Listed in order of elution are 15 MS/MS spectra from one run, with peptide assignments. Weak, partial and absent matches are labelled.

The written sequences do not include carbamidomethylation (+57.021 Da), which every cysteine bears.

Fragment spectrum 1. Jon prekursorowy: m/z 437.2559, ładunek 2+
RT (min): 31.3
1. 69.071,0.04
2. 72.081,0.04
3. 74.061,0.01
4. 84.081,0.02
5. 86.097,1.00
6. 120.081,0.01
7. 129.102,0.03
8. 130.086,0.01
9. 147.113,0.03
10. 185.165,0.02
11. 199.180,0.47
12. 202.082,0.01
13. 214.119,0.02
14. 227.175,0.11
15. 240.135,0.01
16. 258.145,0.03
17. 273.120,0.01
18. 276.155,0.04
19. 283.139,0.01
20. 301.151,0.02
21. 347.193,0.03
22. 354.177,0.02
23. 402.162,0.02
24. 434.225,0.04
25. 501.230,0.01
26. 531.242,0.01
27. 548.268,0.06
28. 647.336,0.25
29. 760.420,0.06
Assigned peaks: 72.081 is Imm-V | 84.081 is Imm-K-NH3 | 86.097 is Imm-L/I | 129.102 is y1-H2O | 130.086 is y1-NH3 | 147.113 is y1 | 199.180 is a2 | 202.082 is int NS | 214.119 is int VN | 227.175 is b2 | 258.145 is y2-H2O | 273.120 is int NSA | 276.155 is y2 | 283.139 is int VNS-H2O | 301.151 is int VNS | 347.193 is y3 | 402.162 is int NSAE | 434.225 is y4 | 531.242 is y5-NH3 | 548.268 is y5 | 647.336 is y6 | 760.420 is y7
Proposed peptide: IIVNSAEK, 0.99
Modifications: none
Chemical formula: C38H68N10O13
Calculated mass: 872.4967 Da
Protein's organism: Segatella baroniae
Observed mass: 872.497 Da

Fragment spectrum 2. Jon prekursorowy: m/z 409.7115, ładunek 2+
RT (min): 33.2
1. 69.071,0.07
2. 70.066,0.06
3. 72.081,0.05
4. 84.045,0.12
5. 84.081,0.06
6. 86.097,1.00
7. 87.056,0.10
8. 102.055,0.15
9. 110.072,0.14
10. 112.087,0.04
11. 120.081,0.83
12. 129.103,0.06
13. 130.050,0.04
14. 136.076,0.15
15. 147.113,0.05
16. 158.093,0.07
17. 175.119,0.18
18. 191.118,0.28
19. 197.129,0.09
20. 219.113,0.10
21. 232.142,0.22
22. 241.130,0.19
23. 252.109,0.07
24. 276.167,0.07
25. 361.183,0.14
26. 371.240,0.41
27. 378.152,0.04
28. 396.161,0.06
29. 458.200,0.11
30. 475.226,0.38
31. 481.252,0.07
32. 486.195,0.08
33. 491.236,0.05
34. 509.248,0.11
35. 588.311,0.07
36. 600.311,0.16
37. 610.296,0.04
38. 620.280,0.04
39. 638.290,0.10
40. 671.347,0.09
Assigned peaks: 70.066 is Imm-P | 72.081 is Imm-V | 87.056 is Imm-N | 112.087 is Imm-R-NH3 | 120.081 is Imm-F | 158.093 is y1-NH3 | 175.119 is y1 | 191.118 is a2 | 219.113 is b2 | 371.240 is y3 | 600.311 is y5 | 671.347 is y6
Proposed peptide: FANDPVR, 0.98
Modifications: none
Chemical formula: C36H55N11O11
Calculated mass: 817.4083 Da
Protein's organism: Segatella baroniae
Observed mass: 817.408 Da

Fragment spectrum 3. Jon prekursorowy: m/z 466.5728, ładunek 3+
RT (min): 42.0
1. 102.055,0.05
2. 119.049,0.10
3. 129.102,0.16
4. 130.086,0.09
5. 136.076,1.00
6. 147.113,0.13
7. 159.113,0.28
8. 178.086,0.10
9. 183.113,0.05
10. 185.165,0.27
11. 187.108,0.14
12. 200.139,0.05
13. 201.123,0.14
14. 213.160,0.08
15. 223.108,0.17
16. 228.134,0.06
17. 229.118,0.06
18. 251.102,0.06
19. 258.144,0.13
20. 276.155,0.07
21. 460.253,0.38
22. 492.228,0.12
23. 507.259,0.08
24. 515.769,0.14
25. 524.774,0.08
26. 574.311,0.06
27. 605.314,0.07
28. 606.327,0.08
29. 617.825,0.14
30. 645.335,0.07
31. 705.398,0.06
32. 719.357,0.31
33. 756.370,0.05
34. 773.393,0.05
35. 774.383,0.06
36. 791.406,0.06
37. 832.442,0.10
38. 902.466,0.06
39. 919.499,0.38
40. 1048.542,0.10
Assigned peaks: 102.055 is Imm-E | 129.102 is y1-H2O | 130.086 is y1-NH3 | 136.076 is Imm-Y | 147.113 is y1 | 159.113 is int SV-CO | 187.108 is int SV | 201.123 is int VE-CO | 223.108 is a2 | 229.118 is int VE | 251.102 is b2 | 258.144 is y2-NH3 | 460.253 is y7++ | 515.769 is y8-H2O++ | 524.774 is y8++ | 574.311 is y9++ | 617.825 is y10++ | 645.335 is int PYRVE | 773.393 is int PYRVEQ | 902.466 is y7-NH3 | 919.499 is y7 | 1048.542 is y8
Proposed peptide: YSVEPYRVEQK, 0.98
Modifications: none
Chemical formula: C63H96N16O20
Calculated mass: 1396.6987 Da
Protein's organism: Segatella baroniae
Observed mass: 1396.697 Da
Likely also present: VLNITDEK, charge 2, m/z 466.26; its peaks: 213.160 is b2 | 276.155 is y2 | 492.228 is y4 | 605.314 is y5 | 719.357 is y6 | 832.442 is y7

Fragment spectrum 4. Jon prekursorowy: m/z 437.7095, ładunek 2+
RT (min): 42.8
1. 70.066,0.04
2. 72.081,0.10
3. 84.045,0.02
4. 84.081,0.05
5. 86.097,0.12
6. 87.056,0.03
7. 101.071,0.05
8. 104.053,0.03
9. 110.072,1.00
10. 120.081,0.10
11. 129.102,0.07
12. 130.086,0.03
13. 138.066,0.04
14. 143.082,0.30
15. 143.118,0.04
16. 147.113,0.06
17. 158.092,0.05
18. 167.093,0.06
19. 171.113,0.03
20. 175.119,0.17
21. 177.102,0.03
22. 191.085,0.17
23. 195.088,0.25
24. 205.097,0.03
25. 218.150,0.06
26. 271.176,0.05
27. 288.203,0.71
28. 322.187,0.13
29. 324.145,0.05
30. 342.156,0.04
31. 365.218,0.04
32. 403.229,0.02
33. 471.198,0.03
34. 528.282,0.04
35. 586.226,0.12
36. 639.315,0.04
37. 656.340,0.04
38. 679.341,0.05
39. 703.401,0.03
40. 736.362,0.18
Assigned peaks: 84.045 is Imm-Q-NH3 | 84.081 is Imm-K-NH3 | 101.071 is Imm-Q | 104.053 is Imm-M | 120.081 is Imm-F | 129.102 is y1-H2O | 130.086 is y1-NH3 | 147.113 is y1 | 191.085 is a2 | 218.150 is y2 | 365.218 is y3 | 528.282 is y4 | 639.315 is y5-NH3 | 656.340 is y5
Proposed peptide: SMQYFAK, 0.90
Modifications: none
Chemical formula: C40H59N9O11S
Calculated mass: 873.4055 Da
Protein's organism: Segatella baroniae
Observed mass: 873.404 Da

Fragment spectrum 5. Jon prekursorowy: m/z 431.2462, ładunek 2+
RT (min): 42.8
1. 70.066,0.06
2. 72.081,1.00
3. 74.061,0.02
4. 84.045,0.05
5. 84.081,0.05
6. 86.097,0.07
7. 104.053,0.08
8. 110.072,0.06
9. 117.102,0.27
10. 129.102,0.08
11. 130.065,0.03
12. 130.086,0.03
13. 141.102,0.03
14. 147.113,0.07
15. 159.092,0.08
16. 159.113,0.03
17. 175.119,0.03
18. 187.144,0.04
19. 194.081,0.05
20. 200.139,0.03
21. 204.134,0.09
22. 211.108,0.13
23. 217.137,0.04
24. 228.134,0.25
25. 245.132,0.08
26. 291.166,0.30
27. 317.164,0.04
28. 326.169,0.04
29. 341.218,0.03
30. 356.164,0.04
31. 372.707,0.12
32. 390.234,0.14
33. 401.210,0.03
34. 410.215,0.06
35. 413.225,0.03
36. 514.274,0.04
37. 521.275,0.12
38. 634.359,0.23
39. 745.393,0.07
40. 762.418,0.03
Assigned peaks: 72.081 is Imm-V | 84.045 is Imm-Q-NH3 | 84.081 is Imm-K-NH3 | 86.097 is Imm-L/I | 104.053 is Imm-M | 129.102 is y1-H2O | 130.086 is y1-NH3 | 147.113 is y1 | 200.139 is a2 | 204.134 is y2 | 211.108 is b2-NH3 | 217.137 is int LM-CO | 228.134 is b2 | 245.132 is int LM | 291.166 is y3 | 341.218 is b3 | 372.707 is y7-H2O++ | 390.234 is y4 | 521.275 is y5 | 634.359 is y6 | 745.393 is y7-NH3 | 762.418 is y7
Proposed peptide: VQLMVSGK, 0.99
Modifications: none
Chemical formula: C37H68N10O11S
Calculated mass: 860.4790 Da
Protein's organism: Segatella baroniae
Observed mass: 860.478 Da

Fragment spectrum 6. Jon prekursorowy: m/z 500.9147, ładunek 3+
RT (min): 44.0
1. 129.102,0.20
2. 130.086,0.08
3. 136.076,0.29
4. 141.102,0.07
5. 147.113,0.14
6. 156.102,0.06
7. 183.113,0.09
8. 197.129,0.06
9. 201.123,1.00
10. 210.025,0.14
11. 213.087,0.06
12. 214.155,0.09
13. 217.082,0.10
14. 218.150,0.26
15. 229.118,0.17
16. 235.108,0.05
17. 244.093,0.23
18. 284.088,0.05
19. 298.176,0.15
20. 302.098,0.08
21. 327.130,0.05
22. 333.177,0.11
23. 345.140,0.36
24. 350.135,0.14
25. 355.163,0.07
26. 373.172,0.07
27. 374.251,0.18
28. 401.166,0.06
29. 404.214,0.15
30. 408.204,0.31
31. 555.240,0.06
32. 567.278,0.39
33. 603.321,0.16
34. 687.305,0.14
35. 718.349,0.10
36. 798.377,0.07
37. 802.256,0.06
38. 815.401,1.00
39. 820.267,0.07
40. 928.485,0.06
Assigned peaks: 129.102 is y1-H2O | 130.086 is y1-NH3 | 147.113 is y1 | 201.123 is a2 | 213.087 is int PD | 217.082 is int TD | 229.118 is b2 | 244.093 is int DQ | 327.130 is int PDN | 345.140 is int TDQ | 374.251 is y3 | 408.204 is y7++ | 555.240 is b5-H2O | 603.321 is y5 | 718.349 is y6 | 798.377 is y7-NH3 | 815.401 is y7 | 928.485 is y8
Proposed peptide: DLTDQIPDNDARK, 0.99
Modifications: none
Chemical formula: C61H101N19O25
Calculated mass: 1499.7216 Da
Protein's organism: Segatella baroniae
Observed mass: 1499.722 Da

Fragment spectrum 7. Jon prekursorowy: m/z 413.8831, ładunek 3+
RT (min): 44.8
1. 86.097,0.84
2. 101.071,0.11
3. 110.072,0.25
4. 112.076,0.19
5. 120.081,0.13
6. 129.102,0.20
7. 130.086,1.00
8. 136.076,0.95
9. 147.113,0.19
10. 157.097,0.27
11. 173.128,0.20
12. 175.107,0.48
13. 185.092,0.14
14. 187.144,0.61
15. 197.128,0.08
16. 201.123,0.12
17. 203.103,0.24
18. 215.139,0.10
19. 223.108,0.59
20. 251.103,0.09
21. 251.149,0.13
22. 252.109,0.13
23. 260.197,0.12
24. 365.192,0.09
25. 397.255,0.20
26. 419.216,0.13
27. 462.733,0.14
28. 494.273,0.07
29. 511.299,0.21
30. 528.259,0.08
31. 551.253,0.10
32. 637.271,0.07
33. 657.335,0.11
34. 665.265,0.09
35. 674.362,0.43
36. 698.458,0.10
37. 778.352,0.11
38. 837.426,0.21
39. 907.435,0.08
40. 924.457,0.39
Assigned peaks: 86.097 is Imm-L/I | 110.072 is Imm-H | 129.102 is y1-H2O | 130.086 is y1-NH3 | 136.076 is Imm-Y | 147.113 is y1 | 173.128 is int LS-CO | 175.107 is a2 | 185.092 is b2-H2O | 187.144 is int TL-CO | 197.128 is int TL-H2O | 201.123 is int LS | 203.103 is b2 | 215.139 is int TL | 223.108 is int SY-CO | 251.103 is int SY | 251.149 is int HL | 252.109 is int NH | 260.197 is y2 | 365.192 is int NHL | 397.255 is y3 | 419.216 is y6++ | 462.733 is y7++ | 494.273 is y4-NH3 | 511.299 is y4 | 528.259 is int YNHL | 657.335 is y5-NH3 | 674.362 is y5 | 837.426 is y6 | 907.435 is y7-NH3 | 924.457 is y7
Proposed peptide: TTLSYYNHLK, 0.99
Modifications: none
Chemical formula: C57H86N14O17
Calculated mass: 1238.6295 Da
Protein's organism: Segatella baroniae
Observed mass: 1238.627 Da

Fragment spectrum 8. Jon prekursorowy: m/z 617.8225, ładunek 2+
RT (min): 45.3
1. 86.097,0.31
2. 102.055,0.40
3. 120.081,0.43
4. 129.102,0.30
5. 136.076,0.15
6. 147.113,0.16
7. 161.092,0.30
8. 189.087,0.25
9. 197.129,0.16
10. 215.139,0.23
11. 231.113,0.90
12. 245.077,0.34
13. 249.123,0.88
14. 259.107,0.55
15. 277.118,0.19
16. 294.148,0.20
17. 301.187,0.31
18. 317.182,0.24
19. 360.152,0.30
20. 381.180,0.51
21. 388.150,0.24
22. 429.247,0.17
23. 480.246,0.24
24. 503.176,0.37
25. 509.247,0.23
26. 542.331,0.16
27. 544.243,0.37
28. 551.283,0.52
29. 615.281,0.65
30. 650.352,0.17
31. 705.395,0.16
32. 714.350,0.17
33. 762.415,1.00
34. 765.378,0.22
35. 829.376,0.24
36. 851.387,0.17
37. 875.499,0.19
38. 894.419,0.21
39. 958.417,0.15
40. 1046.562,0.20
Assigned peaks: 86.097 is Imm-L/I | 129.102 is y1-H2O | 136.076 is Imm-Y | 147.113 is y1 | 161.092 is a2 | 189.087 is b2 | 301.187 is y3 | 360.152 is b4 | 429.247 is y4 | 542.331 is y5 | 705.395 is y6 | 762.415 is y7 | 875.499 is y8 | 1046.562 is y10
Proposed peptide: TSGNIGYIQGPK, 0.99
Modifications: none
Chemical formula: C54H87N15O18
Calculated mass: 1233.6354 Da
Protein's organism: Segatella baroniae
Observed mass: 1233.630 Da
Likely also present: EFEDVAYSM[+15.9949]K, charge 2, m/z 617.77; its peaks: 277.118 is b2 | 294.148 is y2 | 381.180 is y3 | 544.243 is y4 | 615.281 is y5 | 714.350 is y6 | 829.376 is y7 | 958.417 is y8

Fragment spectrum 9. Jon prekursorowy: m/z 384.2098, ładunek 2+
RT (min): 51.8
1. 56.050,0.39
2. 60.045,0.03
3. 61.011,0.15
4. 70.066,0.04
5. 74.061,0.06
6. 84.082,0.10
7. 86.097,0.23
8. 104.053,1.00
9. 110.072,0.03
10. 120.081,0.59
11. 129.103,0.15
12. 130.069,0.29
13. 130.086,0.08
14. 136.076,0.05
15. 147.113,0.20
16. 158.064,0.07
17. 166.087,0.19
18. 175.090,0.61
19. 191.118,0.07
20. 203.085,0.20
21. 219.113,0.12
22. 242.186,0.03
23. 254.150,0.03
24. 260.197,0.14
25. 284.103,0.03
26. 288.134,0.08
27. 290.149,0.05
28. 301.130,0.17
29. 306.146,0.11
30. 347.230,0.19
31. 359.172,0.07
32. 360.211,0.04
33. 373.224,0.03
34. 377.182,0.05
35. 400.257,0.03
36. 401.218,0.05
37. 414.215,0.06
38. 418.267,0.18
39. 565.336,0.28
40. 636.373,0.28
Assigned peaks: 60.045 is Imm-S | 84.082 is Imm-K-NH3 | 86.097 is Imm-L/I | 104.053 is Imm-M | 120.081 is Imm-F | 129.103 is y1-H2O | 130.086 is y1-NH3 | 147.113 is y1 | 175.090 is a2 | 191.118 is int AF-CO | 203.085 is b2 | 219.113 is int AF | 242.186 is y2-H2O | 260.197 is y2 | 288.134 is int FAS-H2O | 290.149 is int AFA | 306.146 is int FAS | 347.230 is y3 | 377.182 is int AFAS | 400.257 is y4-H2O | 418.267 is y4 | 565.336 is y5 | 636.373 is y6
Proposed peptide: MAFASLK, 0.99
Modifications: none
Chemical formula: C35H58N8O9S
Calculated mass: 766.4047 Da
Protein's organism: Segatella baroniae
Observed mass: 766.405 Da

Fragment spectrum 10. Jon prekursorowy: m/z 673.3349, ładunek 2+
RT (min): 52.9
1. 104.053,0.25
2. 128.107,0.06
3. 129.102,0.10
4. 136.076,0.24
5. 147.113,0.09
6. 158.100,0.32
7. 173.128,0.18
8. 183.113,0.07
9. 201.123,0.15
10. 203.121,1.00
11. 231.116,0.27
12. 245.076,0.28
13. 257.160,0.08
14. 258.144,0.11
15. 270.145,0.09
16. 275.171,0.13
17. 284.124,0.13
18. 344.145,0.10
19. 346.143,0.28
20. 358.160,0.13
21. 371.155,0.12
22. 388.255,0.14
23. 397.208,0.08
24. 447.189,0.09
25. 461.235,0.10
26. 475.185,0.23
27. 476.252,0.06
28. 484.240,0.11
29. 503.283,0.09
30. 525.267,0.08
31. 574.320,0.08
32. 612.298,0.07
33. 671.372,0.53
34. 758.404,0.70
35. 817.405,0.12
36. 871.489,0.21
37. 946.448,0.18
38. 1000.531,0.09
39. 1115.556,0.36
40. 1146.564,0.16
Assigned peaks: 104.053 is Imm-M | 129.102 is y1-H2O | 147.113 is y1 | 173.128 is int IS-CO | 183.113 is int IS-H2O | 201.123 is int IS | 203.121 is a2 | 231.116 is b2 | 245.076 is int DE | 257.160 is y2-H2O | 258.144 is y2-NH3 | 275.171 is y2 | 284.124 is int PAD | 344.145 is int VDE | 346.143 is b3 | 358.160 is int DEI | 371.155 is int SPAD | 388.255 is y3 | 397.208 is int PADI | 447.189 is a4 | 475.185 is b4 | 503.283 is y4 | 525.267 is int PADIQ | 574.320 is y5 | 671.372 is y6 | 758.404 is y7 | 871.489 is y8 | 1000.531 is y9 | 1115.556 is y10
Proposed peptide: MVDEISPADIQK, 0.99
Modifications: none
Chemical formula: C57H96N14O21S
Calculated mass: 1344.6595 Da
Protein's organism: Segatella baroniae
Observed mass: 1344.655 Da

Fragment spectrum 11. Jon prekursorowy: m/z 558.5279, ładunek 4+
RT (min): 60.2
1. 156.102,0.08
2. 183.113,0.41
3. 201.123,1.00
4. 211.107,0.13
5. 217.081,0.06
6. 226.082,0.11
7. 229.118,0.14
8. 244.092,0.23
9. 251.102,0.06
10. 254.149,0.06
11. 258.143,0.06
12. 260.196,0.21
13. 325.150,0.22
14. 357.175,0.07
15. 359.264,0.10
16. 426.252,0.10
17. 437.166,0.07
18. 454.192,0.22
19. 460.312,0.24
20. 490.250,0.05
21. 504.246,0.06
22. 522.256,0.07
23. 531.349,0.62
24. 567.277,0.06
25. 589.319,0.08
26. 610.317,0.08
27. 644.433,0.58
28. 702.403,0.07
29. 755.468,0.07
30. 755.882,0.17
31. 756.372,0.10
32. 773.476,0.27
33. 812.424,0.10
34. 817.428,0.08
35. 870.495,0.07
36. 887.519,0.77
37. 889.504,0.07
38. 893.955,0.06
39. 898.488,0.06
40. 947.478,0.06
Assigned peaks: 201.123 is a2 | 211.107 is b2-H2O | 229.118 is b2 | 258.143 is y2-NH3 | 755.882 is y13++ | 812.424 is y14++ | 893.955 is y15++ | 947.478 is y8
Proposed peptide: DITDYINAQHIDKLNSDQK, 0.90
Modifications: none
Chemical formula: C95H151N27O35
Calculated mass: 2230.0866 Da
Protein's organism: Segatella baroniae
Observed mass: 2230.082 Da

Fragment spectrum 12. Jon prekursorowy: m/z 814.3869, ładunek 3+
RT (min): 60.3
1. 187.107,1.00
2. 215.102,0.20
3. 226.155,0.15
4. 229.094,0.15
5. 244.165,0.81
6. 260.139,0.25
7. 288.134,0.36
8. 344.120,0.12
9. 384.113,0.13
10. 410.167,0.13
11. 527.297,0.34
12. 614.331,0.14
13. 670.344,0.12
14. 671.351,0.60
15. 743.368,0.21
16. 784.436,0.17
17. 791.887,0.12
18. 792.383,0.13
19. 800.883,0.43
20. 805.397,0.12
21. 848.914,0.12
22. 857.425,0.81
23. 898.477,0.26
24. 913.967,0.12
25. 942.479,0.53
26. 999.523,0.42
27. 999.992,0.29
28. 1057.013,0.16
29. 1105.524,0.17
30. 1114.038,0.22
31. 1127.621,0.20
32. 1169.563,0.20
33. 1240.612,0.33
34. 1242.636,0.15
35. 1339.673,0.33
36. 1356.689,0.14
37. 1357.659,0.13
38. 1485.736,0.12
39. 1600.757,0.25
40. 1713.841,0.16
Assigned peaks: 187.107 is a2 | 215.102 is b2 | 226.155 is y2-H2O | 229.094 is int NN | 244.165 is y2 | 344.120 is int NND | 527.297 is y4 | 614.331 is y5 | 671.351 is y6 | 743.368 is y13++ | 784.436 is y7 | 800.883 is y14++ | 848.914 is y15-NH3++ | 857.425 is y15++ | 898.477 is y8 | 913.967 is y16++ | 942.479 is y17++ | 999.523 is y9 | 999.992 is y18++ | 1057.013 is y19++ | 1105.524 is y20-NH3++ | 1114.038 is y20++ | 1127.621 is y10 | 1242.636 is y11 | 1339.673 is y12-NH3 | 1356.689 is y12 | 1485.736 is y13 | 1600.757 is y14 | 1713.841 is y15
Proposed peptide: DVNNDGIIDENDKTNIGSPWPK, 0.99
Modifications: none
Chemical formula: C104H161N29O39
Calculated mass: 2440.1506 Da
Protein's organism: Segatella baroniae
Observed mass: 2440.139 Da

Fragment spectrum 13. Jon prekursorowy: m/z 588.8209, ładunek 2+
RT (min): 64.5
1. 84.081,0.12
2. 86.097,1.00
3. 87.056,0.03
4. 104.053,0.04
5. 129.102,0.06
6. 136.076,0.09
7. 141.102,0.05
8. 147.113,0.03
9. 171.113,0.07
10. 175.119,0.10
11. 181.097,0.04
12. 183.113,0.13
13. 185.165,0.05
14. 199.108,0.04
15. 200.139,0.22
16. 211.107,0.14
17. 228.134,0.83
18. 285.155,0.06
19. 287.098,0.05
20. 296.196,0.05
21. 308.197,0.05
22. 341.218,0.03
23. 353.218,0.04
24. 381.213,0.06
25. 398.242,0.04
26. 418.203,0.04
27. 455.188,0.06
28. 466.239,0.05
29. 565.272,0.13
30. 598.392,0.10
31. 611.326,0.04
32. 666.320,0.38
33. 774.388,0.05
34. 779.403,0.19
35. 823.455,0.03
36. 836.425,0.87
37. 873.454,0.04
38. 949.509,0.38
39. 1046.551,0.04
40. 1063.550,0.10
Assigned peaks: 86.097 is Imm-L/I | 87.056 is Imm-N | 171.113 is int IG | 175.119 is y1 | 200.139 is a2 | 211.107 is b2-NH3 | 228.134 is b2 | 285.155 is int NIG | 341.218 is b3 | 381.213 is b4-NH3 | 398.242 is b4 | 418.203 is y3 | 565.272 is y4 | 666.320 is y5 | 779.403 is y6 | 836.425 is y7 | 949.509 is y8 | 1063.550 is y9
Proposed peptide: INIGLTFNER, 0.99
Modifications: none
Chemical formula: C52H85N15O16
Calculated mass: 1175.6299 Da
Protein's organism: Segatella baroniae
Observed mass: 1175.627 Da

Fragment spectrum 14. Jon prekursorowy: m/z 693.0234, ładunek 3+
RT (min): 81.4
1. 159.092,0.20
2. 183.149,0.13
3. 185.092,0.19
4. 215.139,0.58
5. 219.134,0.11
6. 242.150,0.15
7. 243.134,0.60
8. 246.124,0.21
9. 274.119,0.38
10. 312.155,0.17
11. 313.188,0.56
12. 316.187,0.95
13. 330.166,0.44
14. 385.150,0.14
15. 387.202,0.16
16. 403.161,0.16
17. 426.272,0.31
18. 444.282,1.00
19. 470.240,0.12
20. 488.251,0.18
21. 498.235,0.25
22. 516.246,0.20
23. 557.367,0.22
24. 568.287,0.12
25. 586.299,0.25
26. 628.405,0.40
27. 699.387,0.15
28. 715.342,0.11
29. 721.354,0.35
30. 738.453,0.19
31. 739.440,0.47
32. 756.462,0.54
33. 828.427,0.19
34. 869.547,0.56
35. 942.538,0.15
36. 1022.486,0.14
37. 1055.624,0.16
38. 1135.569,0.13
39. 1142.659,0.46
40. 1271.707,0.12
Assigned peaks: 568.287 is y11++ | 721.354 is y7 | 1022.486 is y10 | 1135.569 is y11
Proposed peptide: ASIEALM[+15.9949]PIIDSVGGMDTIK, 0.60
Observed mass: 2076.048 Da
Likely also present: IESWLQAIKPSL, charge 2, m/z 692.89; its peaks: 219.134 is y2 | 243.134 is b2 | 316.187 is y3 | 330.166 is b3 | 444.282 is y4 | 516.246 is b4 | 557.367 is y5 | 628.405 is y6 | 756.462 is y7 | 828.427 is b7 | 869.547 is y8 | 1055.624 is y9 | 1142.659 is y10 | 1271.707 is y11

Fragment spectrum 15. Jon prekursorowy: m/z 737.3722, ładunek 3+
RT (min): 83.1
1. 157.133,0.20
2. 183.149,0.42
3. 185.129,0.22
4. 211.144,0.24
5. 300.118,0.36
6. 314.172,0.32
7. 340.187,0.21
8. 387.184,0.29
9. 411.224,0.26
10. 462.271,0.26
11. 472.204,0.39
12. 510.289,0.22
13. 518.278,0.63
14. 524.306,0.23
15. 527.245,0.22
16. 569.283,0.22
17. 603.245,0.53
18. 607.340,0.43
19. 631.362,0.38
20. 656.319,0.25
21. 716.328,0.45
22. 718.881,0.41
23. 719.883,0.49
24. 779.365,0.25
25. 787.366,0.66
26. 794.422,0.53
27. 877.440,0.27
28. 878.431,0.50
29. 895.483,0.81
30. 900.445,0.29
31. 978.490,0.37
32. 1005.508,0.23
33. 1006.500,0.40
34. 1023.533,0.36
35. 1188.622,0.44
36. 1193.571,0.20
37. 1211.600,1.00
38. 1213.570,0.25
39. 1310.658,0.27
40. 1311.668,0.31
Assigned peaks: 157.133 is a2 | 185.129 is b2 | 300.118 is int PSD | 387.184 is y3-H2O | 472.204 is int PSDTA | 518.278 is y4 | 569.283 is y9-NH3++ | 603.245 is int PSDTAM | 631.362 is y5 | 656.319 is b7 | 787.366 is b8 | 794.422 is y6 | 878.431 is y7-NH3 | 895.483 is y7 | 900.445 is b9 | 1005.508 is y8-H2O | 1006.500 is y8-NH3 | 1023.533 is y8 | 1193.571 is y10-H2O | 1211.600 is y10 | 1310.658 is y11 | 1311.668 is y11 iso1
Proposed peptide: IAPSDTAMLVGMQTYLLEEK, 0.99
Modifications: none
Chemical formula: C97H160N22O32S2
Calculated mass: 2209.1010 Da
Protein's organism: Segatella baroniae
Observed mass: 2209.095 Da

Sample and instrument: The sample derives from Segatella baroniae B14. Conditions of this sample: strain: B14; material: cells; medium: M2-B. Digestion enzyme: trypsin. Run on Q Exactive HF, fragmented with HCD.